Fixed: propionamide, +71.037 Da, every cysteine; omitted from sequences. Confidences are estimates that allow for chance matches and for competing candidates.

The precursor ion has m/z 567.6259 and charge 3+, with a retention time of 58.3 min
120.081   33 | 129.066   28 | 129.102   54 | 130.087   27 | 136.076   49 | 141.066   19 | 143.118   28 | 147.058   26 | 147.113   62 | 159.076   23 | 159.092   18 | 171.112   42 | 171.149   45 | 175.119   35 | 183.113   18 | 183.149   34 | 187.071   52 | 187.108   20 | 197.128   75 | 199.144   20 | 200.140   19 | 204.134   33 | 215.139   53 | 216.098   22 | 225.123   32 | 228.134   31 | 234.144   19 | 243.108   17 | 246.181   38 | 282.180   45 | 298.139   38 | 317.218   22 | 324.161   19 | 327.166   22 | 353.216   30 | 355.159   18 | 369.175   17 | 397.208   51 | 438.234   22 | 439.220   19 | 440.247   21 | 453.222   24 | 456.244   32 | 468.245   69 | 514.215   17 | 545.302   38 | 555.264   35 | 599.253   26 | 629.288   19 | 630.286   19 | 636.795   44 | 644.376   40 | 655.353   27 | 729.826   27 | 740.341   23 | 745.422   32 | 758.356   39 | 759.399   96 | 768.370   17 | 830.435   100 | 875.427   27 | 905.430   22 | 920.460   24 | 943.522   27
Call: QVIDCQLADVNNIGK
Certainty: 99%
Mods: only the fixed ones | Elemental formula: C71H121N21O25S | Error: -0.3 ppm | Intensity explained: 34% | Bond coverage: 11 of 14 | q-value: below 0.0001 | Source protein: Cytosol aminopeptidase (LAP3, P00727) | Protein positions: 441-455 | Order not fixed by the main ion series: Q1-V2, I3-D4
Fragment assignments:
120.081   33 "unknown" | 129.066   28 "unknown" | 129.102   54 "y1-H2O+" | 130.087   27 "y1-NH3+" | 136.076   49 "unknown" | 141.066   19 "unknown" | 143.118   28 "unknown" | 147.058   26 "unknown" | 147.113   62 "y1+" | 159.076   23 "unknown" | 159.092   18 "unknown" | 171.112   42 "unknown" | 171.149   45 "unknown" | 175.119   35 "unknown" | 183.113   18 "unknown" | 183.149   34 "unknown" | 187.071   52 "unknown" | 187.108   20 "y2-NH3+" | 197.128   75 "unknown" | 199.144   20 "unknown" | 200.140   19 "a2+" | 204.134   33 "y2+" | 215.139   53 "unknown" | 216.098   22 "unknown" | 225.123   32 "unknown" | 228.134   31 "b2+" | 234.144   19 "unknown" | 243.108   17 "unknown" | 246.181   38 "unknown" | 282.180   45 "unknown" | 298.139   38 "unknown" | 317.218   22 "y3+" | 324.161   19 "unknown" | 327.166   22 "unknown" | 353.216   30 "unknown" | 355.159   18 "unknown" | 369.175   17 "unknown" | 397.208   51 "unknown" | 438.234   22 "b4-H2O+" | 439.220   19 "b4-NH3+" | 440.247   21 "unknown" | 453.222   24 "unknown" | 456.244   32 "b4+" | 468.245   69 "unknown" | 514.215   17 "unknown" | 545.302   38 "y5+" | 555.264   35 "unknown" | 599.253   26 "unknown" | 629.288   19 "unknown" | 630.286   19 "b5+" | 636.795   44 "unknown" | 644.376   40 "y6+" | 655.353   27 "unknown" | 729.826   27 "unknown" | 740.341   23 "b6-H2O+" | 745.422   32 "unknown" | 758.356   39 "b6+" | 759.399   96 "y7+" | 768.370   17 "unknown" | 830.435   100 "y8+" | 875.427   27 "unknown" | 905.430   22 "unknown" | 920.460   24 "unknown" | 943.522   27 "y9+"

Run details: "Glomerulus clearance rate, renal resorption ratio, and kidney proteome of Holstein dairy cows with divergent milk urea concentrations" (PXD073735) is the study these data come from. organism=Bos taurus. Experimental condition: strain: German Holstein; material: kidney cortex and medulla; medium: total mixed ration, 15% crude protein. The peptides result from digestion with trypsin. Run on Q Exactive HF.